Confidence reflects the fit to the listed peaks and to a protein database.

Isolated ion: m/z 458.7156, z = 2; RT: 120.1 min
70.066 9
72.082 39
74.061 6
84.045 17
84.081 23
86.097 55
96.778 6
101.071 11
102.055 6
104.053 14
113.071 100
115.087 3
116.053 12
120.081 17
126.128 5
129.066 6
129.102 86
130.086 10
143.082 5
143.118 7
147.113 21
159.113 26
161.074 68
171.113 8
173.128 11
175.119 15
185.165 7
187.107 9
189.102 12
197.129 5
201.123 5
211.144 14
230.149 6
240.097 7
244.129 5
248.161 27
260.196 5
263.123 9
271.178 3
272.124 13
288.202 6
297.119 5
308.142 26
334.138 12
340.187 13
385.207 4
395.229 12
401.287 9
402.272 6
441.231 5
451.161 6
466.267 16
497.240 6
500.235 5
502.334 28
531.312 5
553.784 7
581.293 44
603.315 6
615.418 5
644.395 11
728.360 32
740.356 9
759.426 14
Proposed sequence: (+57.02)-MFDAFTK
Confidence: 0.80
Also possible: M(+57.02)FDAFTK (0.10)
Positional isomers that this scan does not fully resolve.
Neutral mass: 915.417 Da
Interpreted peaks for the leading candidate: 74.061 -> imm(T) | 84.081 -> imm(K-NH3) | 104.053 -> imm(M) | 120.081 -> imm(F) | 129.102 -> y1-H2O | 130.086 -> y1-NH3 | 147.113 -> y1 | 161.074 -> a1 | 230.149 -> y2-H2O | 248.161 -> y2 | 308.142 -> a2 | 334.138 -> int FDA | 395.229 -> y3 | 451.161 -> b3 | 466.267 -> y4 | 581.293 -> y5 | 728.360 -> y6

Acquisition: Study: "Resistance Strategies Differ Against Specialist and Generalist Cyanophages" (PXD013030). Recorded for this sample: organism: Synechococcus; treatment: cyanophage infection. Digest: trypsin. The measurements used Q Exactive as the mass spectrometer and HCD for fragmentation.